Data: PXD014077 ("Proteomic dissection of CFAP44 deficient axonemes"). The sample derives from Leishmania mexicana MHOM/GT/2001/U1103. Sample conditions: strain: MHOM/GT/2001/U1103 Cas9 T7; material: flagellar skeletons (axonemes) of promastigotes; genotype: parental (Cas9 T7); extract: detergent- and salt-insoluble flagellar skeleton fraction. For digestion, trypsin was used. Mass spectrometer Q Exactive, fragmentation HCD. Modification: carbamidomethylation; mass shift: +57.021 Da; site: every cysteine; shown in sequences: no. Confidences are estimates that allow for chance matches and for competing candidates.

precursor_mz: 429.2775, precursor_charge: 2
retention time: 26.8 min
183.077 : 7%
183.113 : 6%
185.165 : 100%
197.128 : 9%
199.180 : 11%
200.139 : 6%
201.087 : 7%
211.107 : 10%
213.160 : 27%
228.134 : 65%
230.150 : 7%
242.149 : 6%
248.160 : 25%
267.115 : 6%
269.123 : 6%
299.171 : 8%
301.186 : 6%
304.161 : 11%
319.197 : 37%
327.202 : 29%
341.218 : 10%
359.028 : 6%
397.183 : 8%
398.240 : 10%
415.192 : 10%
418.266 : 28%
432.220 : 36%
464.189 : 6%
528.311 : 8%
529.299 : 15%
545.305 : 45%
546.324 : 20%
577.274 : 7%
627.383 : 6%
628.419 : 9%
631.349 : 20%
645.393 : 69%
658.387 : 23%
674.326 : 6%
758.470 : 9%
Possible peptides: {"VIVQVATK": "firm"}
Elemental formula: C39H72N10O11
Monoisotopic mass: 856.5382 Da
Precursor error: +2.6 ppm
Explained intensity: 66%
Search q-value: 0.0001
Protein: Clathrin heavy chain (LMXM_36_1630, E9AST4)
Location: 697-704
Organism: Leishmania mexicana
Observed mass: 856.540 Da
Order taken from the database: T7-K8
Matched peaks:
ion	m/z
a2	185.17
VQ-CO internal	200.14
b2	213.16
VQ internal	228.13
y2-H2O	230.15
y2	248.16
QVA internal	299.17
y3-H2O	301.19
y3	319.20
VQV internal	327.20
IVQ internal	341.22
VQVA internal	398.24
y4	418.27
y5-H2O	528.31
y5-NH3	529.30
y5	546.32
y6-H2O	627.38
y6	645.39
y7	758.47